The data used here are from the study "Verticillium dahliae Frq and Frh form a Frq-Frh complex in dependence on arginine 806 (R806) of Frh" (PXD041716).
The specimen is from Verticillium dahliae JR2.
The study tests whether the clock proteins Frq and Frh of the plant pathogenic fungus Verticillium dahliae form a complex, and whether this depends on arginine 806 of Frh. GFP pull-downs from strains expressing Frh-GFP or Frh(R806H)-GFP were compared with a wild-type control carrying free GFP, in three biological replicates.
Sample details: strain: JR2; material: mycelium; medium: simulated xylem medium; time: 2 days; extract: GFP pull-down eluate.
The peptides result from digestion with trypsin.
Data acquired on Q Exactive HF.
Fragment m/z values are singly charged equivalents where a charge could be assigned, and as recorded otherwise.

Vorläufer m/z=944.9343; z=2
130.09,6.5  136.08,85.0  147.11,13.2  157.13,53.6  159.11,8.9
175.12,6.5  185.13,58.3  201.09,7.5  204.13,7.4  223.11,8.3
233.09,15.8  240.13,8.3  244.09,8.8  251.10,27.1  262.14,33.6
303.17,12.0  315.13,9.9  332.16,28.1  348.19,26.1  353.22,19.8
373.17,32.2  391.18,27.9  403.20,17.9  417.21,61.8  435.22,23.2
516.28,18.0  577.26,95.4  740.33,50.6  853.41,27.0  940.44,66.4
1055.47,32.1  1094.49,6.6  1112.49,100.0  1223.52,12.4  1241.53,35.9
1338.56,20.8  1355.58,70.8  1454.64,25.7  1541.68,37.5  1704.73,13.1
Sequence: AIYSVNEGN[Deamidated]SLYWEDK - confident
Molecular formula: C85H121N19O30 | Precursor mass error: +0.7 ppm | Matched intensity: 89% | Cleavages seen: 14 of 15 | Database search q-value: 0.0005 | Source protein: Fructose-1,6-bisphosphatase (BJF96_g3034, A0A2J8F4M6) | Species: Verticillium dahliae | Measured neutral mass: 1887.854 Da | Residues whose order the peaks leave open: A1-I2
Peak assignments: 147.11 y1 +K; 262.14 y2 +D; 391.18 y3 +E; 577.26 y4 +W; 740.33 y5 +Y; 853.41 y6 +L; 940.44 y7 +S; 1055.47 y8 +N[Deamidated]; 1112.49 y9 +G; 1241.53 y10 +E; 1355.58 y11 +N; 1454.64 y12 +V; 1541.68 y13 +S; 1704.73 y14 +Y; 185.13 b2 +AI; 348.19 b3 +Y; 435.22 b4 +S; 130.09 y1-NH3; 373.17 y3-H2O; 1223.52 y10-H2O; 1338.56 y11-NH3; 417.21 b4-H2O; 516.28 b5-H2O; 157.13 a2; 223.11 int(YS-CO); 233.09 int(YS-H2O); 244.09 int(NE); 251.10 int(YS); 136.08 imm. Y